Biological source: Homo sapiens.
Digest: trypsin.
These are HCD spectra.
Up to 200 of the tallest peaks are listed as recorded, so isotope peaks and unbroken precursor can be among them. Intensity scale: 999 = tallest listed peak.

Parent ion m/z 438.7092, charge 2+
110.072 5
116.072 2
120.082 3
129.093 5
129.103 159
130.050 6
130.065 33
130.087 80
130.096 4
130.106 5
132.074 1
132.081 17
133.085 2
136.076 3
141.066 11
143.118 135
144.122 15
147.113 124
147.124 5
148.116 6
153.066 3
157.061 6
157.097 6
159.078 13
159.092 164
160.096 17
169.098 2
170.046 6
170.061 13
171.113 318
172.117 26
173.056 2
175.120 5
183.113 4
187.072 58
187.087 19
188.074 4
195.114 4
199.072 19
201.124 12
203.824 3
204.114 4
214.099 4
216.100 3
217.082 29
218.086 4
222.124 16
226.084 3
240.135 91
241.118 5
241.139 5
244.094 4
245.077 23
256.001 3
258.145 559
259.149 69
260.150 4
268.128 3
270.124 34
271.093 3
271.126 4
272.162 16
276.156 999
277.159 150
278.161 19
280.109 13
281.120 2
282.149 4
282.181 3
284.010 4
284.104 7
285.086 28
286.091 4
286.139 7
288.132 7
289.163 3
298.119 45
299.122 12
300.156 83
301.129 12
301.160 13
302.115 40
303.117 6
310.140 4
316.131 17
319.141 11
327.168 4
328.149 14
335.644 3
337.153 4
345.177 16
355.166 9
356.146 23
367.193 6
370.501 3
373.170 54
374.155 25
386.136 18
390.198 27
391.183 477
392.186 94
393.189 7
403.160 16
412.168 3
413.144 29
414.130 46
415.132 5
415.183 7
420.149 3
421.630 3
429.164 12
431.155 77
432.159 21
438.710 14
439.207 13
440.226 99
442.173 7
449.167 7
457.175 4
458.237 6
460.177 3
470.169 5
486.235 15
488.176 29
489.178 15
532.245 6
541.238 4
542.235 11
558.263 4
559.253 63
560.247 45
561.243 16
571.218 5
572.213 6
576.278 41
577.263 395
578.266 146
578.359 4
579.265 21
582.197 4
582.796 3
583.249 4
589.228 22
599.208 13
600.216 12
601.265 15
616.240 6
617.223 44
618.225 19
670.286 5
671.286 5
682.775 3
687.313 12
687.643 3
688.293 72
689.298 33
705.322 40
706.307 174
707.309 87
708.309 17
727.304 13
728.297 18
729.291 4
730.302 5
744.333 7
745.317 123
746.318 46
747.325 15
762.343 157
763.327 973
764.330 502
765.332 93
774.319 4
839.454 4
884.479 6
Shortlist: {"LGEWN(+0.98)EK": "99%"}
Chemical formula: C39H57N9O14
Monoisotopic mass: 875.4025 Da
Matched intensity: 83%
Cleavages seen: 6 of 6
Protein: Tumor protein D54 (TPD52L2, O43399)
Position in protein: 113-119
Neutral mass: 875.404 Da
Order taken from the database: none
Peak identities: 147.11 y1, 276.16 y2, 391.18 y3, 577.26 y4, 706.31 y5, 763.33 y6, 171.11 b2, 300.16 b3, 486.24 b4, 601.27 b5, 730.30 b6, 129.10 y1-H2O, 130.09 y1-NH3, 258.15 y2-H2O, 373.17 y3-H2O, 374.16 y3-NH3, 559.25 y4-H2O, 688.29 y5-H2O, 745.32 y6-H2O, 282.15 b3-H2O, 583.25 b5-H2O, 143.12 a2, 272.16 a3, 458.24 a4, 438.71 prec(2+), 159.08 internal GE-CO, 187.07 internal GE, 217.08 internal N(+0.98)E-CO, 245.08 internal N(+0.98)E, 288.13 internal EW-CO, 298.12 internal EW-H2O, 302.12 internal WN(+0.98), 316.13 internal EW, 413.14 internal EWN(+0.98)-H2O, 431.16 internal EWN(+0.98), 488.18 internal GEWN(+0.98), 159.09 imm. W, 144.12 a2 M+1, 148.12 y1 M+1, 160.10 imm. W M+1, 172.12 b2 M+1, 188.07 internal GE M+1, 218.09 internal N(+0.98)E-CO M+1, 259.15 y2-H2O M+1, 260.15 y2-H2O M+2, 277.16 y2 M+1, 278.16 y2 M+2, 299.12 internal EW-H2O M+1, 301.16 b3 M+1, 303.12 internal WN(+0.98) M+1, 392.19 y3 M+1, 393.19 y3 M+2, 432.16 internal EWN(+0.98) M+1, 439.21 prec(2+) M+1, 489.18 internal GEWN(+0.98) M+1, 578.27 y4 M+1, 579.27 y4 M+2, 689.30 y5-H2O M+1, 707.31 y5 M+1, 708.31 y5 M+2, 746.32 y6-H2O M+1, 747.33 y6-H2O M+2, 764.33 y6 M+1, 765.33 y6 M+2